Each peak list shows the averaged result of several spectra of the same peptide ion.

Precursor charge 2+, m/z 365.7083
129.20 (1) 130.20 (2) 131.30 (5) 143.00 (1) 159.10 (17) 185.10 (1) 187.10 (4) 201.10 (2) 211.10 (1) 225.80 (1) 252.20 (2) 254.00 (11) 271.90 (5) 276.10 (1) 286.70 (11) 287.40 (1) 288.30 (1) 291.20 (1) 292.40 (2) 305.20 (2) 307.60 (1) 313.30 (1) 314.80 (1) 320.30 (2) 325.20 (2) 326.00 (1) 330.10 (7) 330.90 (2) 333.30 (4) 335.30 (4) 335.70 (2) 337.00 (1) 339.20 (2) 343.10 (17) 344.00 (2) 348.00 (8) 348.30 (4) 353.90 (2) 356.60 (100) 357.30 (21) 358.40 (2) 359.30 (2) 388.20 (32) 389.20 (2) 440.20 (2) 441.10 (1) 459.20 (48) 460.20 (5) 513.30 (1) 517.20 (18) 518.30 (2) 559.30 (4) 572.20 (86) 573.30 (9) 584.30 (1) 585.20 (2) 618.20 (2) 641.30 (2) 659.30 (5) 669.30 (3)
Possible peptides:
* ASLAPGSK (prob. 0.99)
PTMs: none | Molecular formula: C31H55N9O11 | Intensity explained: 73% | Bonds covered: 5 of 7 | Taxon: Escherichia coli
Peak annotations: {"159.10": "b2", "254.00": "b3-H2O", "286.70": "y6²⁺", "325.20": "b4-H2O", "330.10": "y7²⁺", "343.10": "b4", "356.60": "parent-H2O²⁺", "388.20": "y4", "389.20": "y4 13C", "440.20": "b5", "459.20": "y5", "460.20": "y5 13C", "572.20": "y6", "573.30": "y6 13C", "659.30": "y7"}

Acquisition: In terms of species, the sample is from Escherichia coli. Fragmentation technique: CID. Fragment m/z values are accurate only to about 0.5.